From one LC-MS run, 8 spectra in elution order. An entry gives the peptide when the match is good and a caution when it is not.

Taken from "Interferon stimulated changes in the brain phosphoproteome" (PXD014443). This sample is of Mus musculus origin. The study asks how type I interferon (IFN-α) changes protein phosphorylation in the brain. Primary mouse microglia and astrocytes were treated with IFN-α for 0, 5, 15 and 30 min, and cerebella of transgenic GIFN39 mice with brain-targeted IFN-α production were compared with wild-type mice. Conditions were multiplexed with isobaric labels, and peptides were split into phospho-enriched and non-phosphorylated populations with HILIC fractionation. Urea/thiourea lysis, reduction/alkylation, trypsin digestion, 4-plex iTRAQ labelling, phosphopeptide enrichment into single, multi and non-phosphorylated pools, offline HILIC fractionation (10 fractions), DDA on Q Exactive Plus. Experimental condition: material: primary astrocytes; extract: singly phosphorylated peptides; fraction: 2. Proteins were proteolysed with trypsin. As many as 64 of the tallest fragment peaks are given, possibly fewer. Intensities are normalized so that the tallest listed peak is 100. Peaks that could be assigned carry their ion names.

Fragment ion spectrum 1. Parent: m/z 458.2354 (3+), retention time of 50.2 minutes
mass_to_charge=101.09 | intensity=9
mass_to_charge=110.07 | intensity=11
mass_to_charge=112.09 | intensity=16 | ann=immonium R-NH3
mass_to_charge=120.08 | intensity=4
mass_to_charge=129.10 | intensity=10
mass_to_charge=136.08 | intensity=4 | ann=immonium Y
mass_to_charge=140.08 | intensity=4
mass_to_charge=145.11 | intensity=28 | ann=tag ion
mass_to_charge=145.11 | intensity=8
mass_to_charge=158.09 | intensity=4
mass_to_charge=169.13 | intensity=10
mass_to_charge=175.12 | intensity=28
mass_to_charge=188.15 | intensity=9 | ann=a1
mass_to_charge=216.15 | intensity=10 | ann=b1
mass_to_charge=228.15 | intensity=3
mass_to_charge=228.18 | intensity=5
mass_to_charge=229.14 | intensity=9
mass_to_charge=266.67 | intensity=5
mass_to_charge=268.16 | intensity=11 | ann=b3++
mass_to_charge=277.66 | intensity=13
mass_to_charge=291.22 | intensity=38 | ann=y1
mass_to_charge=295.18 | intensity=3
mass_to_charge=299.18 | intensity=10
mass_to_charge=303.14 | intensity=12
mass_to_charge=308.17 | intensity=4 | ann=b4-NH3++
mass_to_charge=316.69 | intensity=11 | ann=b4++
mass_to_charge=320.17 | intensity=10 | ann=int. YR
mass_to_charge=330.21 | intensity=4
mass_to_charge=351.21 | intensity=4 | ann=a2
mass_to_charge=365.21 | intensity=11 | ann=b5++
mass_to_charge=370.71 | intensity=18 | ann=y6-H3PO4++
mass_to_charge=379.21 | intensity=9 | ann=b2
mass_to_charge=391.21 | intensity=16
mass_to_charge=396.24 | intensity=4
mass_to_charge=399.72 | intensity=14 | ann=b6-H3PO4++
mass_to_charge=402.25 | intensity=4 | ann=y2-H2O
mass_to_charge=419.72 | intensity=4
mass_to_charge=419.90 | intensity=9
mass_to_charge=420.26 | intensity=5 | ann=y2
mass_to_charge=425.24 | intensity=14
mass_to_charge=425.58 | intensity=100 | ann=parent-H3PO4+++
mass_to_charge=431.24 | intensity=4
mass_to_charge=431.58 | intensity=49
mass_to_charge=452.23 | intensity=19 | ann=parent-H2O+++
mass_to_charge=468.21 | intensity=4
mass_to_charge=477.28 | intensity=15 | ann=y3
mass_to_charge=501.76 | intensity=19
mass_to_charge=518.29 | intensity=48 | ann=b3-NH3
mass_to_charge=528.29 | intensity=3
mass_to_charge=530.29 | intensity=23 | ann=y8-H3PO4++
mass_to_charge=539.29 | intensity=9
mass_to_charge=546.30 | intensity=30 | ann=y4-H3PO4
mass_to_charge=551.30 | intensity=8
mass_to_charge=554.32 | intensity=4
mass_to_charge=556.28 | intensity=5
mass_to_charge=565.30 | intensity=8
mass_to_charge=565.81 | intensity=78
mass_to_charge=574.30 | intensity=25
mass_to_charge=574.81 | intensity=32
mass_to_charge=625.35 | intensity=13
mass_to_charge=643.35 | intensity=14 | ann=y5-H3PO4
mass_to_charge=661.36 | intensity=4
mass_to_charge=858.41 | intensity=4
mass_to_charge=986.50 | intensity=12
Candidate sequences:
- [+144.1021]-AYRPPS[+79.9663]GEK[+144.1021] [0.99]
Mods: an iTRAQ 4-plex tag on the N-terminus, phosphorylation on S6 and an iTRAQ 4-plex tag on K9; Precursor mass error: +3.8 ppm; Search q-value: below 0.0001

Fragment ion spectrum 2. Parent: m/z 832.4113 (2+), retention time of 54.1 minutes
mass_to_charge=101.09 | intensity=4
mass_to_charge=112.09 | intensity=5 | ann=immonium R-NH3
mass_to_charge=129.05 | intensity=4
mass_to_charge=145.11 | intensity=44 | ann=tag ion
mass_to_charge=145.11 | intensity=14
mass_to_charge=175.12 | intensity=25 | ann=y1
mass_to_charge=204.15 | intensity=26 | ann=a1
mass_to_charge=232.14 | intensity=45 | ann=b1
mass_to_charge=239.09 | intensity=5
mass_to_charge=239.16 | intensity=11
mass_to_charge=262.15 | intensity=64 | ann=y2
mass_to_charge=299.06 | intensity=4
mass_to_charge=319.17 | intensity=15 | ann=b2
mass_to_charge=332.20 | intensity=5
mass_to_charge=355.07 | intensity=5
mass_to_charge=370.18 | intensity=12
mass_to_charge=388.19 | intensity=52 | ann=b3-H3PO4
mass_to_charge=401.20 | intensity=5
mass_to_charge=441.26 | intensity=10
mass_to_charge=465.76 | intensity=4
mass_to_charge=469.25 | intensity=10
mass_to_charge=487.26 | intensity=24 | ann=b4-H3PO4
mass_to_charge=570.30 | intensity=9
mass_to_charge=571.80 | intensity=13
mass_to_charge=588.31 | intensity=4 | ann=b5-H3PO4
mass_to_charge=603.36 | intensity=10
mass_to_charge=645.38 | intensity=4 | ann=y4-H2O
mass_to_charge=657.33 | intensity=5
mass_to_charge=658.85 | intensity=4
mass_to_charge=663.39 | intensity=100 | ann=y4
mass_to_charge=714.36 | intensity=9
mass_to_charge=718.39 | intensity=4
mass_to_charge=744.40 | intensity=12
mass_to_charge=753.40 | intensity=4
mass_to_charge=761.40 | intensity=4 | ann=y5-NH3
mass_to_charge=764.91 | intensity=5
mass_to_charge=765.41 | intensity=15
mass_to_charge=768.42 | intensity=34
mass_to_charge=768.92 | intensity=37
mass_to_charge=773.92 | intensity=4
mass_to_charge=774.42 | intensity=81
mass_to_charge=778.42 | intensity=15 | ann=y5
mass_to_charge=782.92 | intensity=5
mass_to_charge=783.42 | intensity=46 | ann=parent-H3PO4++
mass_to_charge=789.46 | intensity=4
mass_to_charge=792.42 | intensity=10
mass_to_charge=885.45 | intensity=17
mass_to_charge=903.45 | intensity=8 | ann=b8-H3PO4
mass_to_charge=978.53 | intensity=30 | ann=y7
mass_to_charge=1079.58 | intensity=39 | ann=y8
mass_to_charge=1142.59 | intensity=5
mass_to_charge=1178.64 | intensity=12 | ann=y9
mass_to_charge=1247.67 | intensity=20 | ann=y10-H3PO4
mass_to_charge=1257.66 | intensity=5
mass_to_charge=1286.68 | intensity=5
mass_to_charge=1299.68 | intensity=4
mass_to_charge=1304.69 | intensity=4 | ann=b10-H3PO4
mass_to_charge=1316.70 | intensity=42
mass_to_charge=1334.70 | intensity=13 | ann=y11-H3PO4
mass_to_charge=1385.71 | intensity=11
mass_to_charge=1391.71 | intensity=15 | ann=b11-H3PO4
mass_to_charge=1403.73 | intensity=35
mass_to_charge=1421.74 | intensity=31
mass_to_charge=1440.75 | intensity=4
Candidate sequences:
- [+144.1021]-SSS[+79.9663]VTSIDK[+144.1021]ESR [0.99]
Mods: an iTRAQ 4-plex tag on the N-terminus, phosphorylation on S3 and an iTRAQ 4-plex tag on K9; Precursor mass error: +0.7 ppm; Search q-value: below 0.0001

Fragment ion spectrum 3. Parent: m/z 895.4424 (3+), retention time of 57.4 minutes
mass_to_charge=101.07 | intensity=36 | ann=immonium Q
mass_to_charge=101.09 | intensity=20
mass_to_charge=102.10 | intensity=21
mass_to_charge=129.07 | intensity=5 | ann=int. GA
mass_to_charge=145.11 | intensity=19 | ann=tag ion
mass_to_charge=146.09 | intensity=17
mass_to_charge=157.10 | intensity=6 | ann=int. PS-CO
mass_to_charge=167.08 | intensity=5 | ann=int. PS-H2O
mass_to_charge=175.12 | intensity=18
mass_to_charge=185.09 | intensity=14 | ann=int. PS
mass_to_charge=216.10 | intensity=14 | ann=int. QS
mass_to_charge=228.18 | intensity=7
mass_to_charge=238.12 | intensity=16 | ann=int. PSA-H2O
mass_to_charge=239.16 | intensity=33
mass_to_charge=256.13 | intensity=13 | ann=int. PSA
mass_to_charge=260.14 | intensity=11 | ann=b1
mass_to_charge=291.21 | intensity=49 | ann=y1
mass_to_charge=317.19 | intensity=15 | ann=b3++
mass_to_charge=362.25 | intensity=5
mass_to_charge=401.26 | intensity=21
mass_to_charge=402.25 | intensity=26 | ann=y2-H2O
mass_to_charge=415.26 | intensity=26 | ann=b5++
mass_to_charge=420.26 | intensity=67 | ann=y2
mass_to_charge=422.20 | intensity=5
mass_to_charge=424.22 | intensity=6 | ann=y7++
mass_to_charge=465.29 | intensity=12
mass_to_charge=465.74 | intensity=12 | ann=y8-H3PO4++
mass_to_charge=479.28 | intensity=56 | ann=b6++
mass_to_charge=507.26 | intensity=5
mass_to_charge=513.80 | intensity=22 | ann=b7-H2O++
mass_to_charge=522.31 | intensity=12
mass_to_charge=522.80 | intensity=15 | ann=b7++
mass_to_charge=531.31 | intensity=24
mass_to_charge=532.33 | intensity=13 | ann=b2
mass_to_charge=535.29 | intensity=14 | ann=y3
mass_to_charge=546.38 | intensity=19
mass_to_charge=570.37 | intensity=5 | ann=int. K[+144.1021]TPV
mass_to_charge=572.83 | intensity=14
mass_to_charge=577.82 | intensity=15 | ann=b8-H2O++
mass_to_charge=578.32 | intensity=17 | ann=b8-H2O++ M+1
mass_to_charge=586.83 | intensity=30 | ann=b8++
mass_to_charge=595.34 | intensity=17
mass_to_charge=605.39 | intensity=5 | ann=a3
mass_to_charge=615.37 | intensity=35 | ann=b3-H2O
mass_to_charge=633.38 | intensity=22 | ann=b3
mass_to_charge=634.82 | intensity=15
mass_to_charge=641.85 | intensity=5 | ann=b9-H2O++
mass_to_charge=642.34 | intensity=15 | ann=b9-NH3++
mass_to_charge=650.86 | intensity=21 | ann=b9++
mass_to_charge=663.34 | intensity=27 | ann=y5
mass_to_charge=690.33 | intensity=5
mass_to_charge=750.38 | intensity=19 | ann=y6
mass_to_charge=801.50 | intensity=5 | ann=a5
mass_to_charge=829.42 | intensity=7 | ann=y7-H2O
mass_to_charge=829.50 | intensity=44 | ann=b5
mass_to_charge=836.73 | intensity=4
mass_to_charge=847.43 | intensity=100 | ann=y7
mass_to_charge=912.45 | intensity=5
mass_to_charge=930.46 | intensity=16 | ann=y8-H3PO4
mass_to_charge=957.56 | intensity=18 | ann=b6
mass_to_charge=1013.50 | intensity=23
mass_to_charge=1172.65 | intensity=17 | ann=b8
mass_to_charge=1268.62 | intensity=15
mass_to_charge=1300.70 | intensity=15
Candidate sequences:
- [+144.1021]-DK[+144.1021]TPVQSQQPSATT[+79.9663]PSGADEK[+144.1021] [0.95]
Mods: an iTRAQ 4-plex tag on the N-terminus, an iTRAQ 4-plex tag on K2, phosphorylation on T14 and an iTRAQ 4-plex tag on K21; Precursor mass error: -0.5 ppm

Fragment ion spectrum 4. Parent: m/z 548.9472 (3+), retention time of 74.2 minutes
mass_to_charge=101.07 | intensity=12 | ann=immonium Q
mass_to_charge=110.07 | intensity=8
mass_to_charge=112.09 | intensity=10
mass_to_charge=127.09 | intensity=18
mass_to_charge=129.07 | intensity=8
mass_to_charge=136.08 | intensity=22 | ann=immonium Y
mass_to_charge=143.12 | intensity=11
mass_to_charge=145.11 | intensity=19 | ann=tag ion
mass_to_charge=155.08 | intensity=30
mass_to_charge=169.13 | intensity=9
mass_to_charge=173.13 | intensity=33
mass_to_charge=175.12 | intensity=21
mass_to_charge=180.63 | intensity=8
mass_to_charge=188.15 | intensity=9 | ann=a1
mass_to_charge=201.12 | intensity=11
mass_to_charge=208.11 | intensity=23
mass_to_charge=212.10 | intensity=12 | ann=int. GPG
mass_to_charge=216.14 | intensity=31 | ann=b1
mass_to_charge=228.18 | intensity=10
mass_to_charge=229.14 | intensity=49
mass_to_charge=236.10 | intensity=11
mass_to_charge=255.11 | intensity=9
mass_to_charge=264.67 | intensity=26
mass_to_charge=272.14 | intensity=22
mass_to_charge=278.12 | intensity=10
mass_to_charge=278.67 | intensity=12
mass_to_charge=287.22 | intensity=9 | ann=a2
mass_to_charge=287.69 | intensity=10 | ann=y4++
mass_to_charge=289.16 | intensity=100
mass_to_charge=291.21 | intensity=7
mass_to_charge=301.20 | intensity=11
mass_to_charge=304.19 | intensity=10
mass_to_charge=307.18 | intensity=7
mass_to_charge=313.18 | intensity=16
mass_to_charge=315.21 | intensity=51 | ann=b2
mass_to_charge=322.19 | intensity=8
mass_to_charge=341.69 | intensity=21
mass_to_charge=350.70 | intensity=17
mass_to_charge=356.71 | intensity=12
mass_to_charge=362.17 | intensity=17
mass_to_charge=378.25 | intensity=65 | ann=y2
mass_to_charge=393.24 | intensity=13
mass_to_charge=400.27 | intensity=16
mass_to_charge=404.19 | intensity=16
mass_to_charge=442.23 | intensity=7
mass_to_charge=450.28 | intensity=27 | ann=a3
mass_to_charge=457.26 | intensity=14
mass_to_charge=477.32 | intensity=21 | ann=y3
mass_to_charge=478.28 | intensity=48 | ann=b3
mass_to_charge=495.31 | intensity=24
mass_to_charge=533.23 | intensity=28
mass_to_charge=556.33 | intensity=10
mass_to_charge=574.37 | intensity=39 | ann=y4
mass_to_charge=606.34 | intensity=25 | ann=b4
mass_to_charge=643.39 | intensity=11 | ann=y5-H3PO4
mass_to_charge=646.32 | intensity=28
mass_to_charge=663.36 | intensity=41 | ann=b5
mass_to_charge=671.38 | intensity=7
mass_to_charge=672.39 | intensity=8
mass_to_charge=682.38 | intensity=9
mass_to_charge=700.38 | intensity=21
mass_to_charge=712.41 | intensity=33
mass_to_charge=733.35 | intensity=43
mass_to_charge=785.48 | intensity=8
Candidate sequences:
- [+144.1021]-AVYQGPGSS[+79.9663]PVK[+144.1021]S [0.80]
- [+144.1021]-AVYQGPGS[+79.9663]SPVK[+144.1021]S [0.15]

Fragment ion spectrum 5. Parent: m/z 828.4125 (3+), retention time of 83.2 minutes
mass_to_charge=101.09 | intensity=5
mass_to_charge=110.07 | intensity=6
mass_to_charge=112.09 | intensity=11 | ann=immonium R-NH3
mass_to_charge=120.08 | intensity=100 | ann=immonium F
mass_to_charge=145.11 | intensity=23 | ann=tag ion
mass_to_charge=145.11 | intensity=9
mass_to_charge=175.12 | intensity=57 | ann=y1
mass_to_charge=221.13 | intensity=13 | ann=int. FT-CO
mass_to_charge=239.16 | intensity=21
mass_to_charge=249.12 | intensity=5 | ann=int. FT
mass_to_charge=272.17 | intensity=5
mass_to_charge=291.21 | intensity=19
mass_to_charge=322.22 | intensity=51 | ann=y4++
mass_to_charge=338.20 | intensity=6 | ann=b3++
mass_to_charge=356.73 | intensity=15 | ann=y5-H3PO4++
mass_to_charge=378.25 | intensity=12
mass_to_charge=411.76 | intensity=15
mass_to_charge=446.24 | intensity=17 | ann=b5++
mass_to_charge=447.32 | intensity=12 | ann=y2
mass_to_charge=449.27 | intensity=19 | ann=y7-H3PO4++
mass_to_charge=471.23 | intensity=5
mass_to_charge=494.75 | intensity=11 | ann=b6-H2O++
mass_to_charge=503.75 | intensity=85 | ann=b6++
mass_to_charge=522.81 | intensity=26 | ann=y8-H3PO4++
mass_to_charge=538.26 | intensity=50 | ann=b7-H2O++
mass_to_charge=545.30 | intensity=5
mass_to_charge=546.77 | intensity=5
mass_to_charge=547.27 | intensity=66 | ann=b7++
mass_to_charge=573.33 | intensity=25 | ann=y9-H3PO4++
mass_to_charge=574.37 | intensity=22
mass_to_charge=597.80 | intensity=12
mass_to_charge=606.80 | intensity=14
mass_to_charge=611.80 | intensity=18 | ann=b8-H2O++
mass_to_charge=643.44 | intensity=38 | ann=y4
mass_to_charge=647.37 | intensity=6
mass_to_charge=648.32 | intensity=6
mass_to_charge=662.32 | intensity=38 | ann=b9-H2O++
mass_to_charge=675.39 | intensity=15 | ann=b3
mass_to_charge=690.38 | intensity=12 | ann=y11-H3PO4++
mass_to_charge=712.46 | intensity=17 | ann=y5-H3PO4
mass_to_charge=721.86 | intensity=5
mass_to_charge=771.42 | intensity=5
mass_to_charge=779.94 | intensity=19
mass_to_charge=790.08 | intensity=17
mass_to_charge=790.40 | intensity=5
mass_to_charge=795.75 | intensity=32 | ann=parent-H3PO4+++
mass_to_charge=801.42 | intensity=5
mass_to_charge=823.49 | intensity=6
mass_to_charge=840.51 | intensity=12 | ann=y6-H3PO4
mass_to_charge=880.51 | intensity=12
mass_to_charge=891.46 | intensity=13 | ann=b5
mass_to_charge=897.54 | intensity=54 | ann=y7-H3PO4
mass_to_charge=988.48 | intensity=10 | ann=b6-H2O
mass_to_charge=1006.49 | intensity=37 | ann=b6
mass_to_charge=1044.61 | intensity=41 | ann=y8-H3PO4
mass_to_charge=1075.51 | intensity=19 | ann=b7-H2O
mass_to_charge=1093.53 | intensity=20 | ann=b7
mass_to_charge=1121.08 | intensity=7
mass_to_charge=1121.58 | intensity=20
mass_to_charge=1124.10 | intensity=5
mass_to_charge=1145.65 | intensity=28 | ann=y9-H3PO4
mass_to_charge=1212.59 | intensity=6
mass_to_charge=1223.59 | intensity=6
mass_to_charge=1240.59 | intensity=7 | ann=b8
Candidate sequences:
- [+144.1021]-K[+144.1021]EESEDSFTFGQS[+79.9663]PVK[+144.1021]R [0.99]
Mods: an iTRAQ 4-plex tag on the N-terminus, an iTRAQ 4-plex tag on K1, phosphorylation on S13 and an iTRAQ 4-plex tag on K16; Precursor mass error: +2.0 ppm

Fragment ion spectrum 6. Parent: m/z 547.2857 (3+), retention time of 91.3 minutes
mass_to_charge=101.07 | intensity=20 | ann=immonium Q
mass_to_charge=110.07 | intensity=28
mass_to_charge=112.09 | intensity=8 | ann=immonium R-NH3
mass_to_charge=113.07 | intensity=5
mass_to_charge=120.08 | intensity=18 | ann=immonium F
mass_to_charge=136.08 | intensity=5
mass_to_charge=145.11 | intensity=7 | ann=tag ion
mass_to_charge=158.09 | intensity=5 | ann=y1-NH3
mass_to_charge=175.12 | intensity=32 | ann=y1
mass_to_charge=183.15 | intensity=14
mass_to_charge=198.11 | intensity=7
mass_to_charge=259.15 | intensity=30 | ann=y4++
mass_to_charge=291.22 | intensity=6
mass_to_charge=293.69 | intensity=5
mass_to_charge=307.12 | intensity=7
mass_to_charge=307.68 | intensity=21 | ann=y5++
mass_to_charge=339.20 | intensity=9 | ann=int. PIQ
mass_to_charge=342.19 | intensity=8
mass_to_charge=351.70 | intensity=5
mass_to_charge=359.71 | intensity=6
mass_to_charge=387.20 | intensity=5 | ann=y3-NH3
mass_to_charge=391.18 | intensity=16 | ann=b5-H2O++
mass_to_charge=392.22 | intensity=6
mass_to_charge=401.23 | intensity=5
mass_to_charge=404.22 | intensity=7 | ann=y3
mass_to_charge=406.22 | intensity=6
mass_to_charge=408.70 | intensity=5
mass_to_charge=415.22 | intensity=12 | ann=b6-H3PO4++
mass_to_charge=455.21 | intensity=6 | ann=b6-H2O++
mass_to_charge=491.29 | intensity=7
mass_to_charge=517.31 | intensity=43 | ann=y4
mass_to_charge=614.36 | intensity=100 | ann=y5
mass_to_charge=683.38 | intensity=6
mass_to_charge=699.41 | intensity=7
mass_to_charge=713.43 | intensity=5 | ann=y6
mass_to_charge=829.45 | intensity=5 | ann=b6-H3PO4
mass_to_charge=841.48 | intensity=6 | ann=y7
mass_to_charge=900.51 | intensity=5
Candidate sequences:
- [+144.1021]-RFS[+79.9663]PSQVPIQTR [0.60]
- [+144.1021]-RFSPS[+79.9663]QVPIQTR [0.35]

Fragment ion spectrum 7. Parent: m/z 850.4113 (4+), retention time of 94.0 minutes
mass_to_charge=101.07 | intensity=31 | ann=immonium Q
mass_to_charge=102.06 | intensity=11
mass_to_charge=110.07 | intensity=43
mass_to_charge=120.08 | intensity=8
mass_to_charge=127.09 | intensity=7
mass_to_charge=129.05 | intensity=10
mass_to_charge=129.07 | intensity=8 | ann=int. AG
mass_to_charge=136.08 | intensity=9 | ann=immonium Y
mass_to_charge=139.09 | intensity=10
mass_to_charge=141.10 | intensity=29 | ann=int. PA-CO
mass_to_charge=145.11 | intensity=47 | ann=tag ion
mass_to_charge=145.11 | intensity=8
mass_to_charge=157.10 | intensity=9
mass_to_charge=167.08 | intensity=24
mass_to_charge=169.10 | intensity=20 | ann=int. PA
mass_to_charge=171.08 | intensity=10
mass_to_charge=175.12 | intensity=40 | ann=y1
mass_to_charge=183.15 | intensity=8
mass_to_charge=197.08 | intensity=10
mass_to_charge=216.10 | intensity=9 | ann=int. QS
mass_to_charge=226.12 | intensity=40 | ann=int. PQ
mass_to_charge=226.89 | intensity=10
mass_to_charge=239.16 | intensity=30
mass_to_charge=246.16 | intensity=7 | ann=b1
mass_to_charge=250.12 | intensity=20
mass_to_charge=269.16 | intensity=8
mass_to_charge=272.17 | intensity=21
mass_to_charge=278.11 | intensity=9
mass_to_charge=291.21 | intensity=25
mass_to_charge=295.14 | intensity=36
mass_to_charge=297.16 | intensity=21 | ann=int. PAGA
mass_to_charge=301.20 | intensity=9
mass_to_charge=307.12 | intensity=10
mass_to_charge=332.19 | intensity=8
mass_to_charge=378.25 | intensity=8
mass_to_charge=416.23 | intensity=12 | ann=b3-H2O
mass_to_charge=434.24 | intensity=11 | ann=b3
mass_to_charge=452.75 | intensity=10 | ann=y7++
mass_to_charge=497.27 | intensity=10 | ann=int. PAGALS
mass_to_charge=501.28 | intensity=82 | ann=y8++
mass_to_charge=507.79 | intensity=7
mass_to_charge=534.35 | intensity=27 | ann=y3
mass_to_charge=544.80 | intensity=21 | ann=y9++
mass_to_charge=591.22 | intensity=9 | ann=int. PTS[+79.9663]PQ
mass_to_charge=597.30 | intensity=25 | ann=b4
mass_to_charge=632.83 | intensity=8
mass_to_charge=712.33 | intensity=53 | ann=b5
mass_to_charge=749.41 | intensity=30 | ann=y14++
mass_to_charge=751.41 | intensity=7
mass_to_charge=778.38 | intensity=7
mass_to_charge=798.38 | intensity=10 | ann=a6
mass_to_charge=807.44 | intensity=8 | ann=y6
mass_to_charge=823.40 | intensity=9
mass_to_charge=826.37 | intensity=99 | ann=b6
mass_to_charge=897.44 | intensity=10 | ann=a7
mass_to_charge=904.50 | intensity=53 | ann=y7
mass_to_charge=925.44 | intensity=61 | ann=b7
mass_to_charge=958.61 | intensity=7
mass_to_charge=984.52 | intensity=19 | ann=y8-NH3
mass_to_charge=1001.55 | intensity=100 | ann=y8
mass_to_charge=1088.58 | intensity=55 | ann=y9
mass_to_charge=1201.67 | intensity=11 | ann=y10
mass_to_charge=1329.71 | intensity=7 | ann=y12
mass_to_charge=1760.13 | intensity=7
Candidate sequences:
- [+144.1021]-TSTYDNVPTS[+79.9663]PQSQGNPAGALSPPASDSK[+144.1021]R [0.75]
- [+144.1021]-TSTYDNVPTSPQS[+79.9663]QGNPAGALSPPASDSK[+144.1021]R [0.15]
- [+144.1021]-TSTYDNVPT[+79.9663]SPQSQGNPAGALSPPASDSK[+144.1021]R [0.05]

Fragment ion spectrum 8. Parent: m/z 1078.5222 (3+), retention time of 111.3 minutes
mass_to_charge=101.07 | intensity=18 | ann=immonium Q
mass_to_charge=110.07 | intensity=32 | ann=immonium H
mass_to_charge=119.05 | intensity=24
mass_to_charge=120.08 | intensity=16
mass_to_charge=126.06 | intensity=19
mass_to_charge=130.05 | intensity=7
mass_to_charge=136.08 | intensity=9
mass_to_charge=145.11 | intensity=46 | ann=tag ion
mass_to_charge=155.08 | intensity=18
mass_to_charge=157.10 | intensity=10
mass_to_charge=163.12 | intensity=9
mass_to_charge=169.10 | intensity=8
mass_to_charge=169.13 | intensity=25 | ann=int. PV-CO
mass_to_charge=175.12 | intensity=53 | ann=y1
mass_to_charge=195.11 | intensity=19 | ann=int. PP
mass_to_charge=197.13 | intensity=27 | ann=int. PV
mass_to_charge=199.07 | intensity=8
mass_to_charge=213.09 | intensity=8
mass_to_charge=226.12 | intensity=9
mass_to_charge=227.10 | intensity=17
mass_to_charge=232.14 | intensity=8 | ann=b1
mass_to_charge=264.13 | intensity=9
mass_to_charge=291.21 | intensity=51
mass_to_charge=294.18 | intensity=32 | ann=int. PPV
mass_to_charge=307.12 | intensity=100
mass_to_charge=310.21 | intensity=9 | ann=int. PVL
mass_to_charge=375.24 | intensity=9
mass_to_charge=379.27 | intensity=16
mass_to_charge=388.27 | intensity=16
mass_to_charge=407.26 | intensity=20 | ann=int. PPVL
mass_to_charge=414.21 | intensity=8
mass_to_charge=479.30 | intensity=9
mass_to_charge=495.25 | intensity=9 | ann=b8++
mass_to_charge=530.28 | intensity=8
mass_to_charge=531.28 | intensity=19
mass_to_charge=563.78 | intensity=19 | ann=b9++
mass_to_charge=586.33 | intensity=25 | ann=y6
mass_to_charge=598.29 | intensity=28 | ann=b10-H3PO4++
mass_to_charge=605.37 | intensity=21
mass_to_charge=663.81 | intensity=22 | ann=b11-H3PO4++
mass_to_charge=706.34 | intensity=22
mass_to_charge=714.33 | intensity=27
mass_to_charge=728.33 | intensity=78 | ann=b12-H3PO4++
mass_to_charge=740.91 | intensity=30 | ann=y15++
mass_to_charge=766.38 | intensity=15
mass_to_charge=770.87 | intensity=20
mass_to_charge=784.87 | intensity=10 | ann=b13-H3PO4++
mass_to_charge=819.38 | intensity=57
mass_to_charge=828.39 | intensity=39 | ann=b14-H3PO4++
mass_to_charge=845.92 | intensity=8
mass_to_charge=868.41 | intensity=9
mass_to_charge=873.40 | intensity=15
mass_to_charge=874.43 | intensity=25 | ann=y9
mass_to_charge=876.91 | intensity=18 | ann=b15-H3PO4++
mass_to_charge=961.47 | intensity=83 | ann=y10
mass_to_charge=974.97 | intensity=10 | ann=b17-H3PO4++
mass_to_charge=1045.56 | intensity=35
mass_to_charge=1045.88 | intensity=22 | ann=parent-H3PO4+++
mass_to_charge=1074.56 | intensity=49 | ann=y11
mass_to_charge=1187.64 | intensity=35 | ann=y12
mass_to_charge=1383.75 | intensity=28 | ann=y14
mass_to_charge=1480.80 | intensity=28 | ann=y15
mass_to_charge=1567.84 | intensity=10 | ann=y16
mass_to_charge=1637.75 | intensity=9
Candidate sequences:
- [+144.1021]-SSQGSQNRHS[+79.9663]MEISPPVLISSSNPTAAAR [0.80]
- [+144.1021]-SS[+79.9663]QGSQNRHSMEISPPVLISSSNPTAAAR [0.10]